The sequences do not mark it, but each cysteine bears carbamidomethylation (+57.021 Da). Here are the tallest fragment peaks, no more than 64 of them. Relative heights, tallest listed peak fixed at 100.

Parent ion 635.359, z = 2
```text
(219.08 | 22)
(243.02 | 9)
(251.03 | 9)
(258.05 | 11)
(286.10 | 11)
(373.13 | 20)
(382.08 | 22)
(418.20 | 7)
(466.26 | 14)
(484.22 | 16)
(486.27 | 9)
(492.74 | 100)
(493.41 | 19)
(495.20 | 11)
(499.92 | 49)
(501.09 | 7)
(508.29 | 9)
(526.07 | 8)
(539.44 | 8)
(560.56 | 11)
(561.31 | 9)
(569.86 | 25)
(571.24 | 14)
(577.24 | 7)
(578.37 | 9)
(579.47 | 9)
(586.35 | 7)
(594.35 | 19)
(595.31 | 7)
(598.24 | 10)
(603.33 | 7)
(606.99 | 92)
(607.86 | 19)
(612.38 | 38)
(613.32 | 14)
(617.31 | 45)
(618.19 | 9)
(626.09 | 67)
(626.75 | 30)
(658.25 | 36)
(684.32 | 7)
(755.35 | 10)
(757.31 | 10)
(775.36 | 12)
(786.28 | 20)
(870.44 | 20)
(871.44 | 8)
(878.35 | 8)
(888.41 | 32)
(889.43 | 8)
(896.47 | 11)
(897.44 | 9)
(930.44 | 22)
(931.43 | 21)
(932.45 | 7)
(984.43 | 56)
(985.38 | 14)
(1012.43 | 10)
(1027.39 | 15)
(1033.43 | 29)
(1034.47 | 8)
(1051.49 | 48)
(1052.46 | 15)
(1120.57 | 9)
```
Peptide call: EKLLQYLYSL - firm
Modifications: none
Calculated monoisotopic mass: 1268.7016 Da
Bonds covered: 7 of 9
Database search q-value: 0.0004
Observed mass: 1268.703 Da
Order not shown by the fragments: E1-K2
Assignments:
| m/z | ion |
|---|---|
| 219.08 | y2 |
| 258.05 | b2 |
| 382.08 | y3 |
| 466.26 | b4-H2O |
| 484.22 | b4 |
| 495.20 | y4 |
| 569.86 | b9++ |
| 594.35 | b5-H2O |
| 612.38 | b5 |
| 613.32 | b5 13C |
| 626.09 | precursor-H2O++ |
| 658.25 | y5 |
| 757.31 | b6-H2O |
| 775.36 | b6 |
| 786.28 | y6 |
| 870.44 | b7-H2O |
| 888.41 | b7 |
| 889.43 | b7 13C |
| 1012.43 | y8 |
| 1033.43 | b8-H2O |
| 1051.49 | b8 |
| 1052.46 | b8 13C |
| 1120.57 | b9-H2O |

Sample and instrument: Sample conditions: run type: standard; material: synthetic tryptic peptide pool. The instrument in this experiment was Orbitrap Fusion ETD; ions were fragmented by CID. Low-resolution MS/MS; allow 0.5 m/z on fragment masses. The sample consists of synthetic peptides.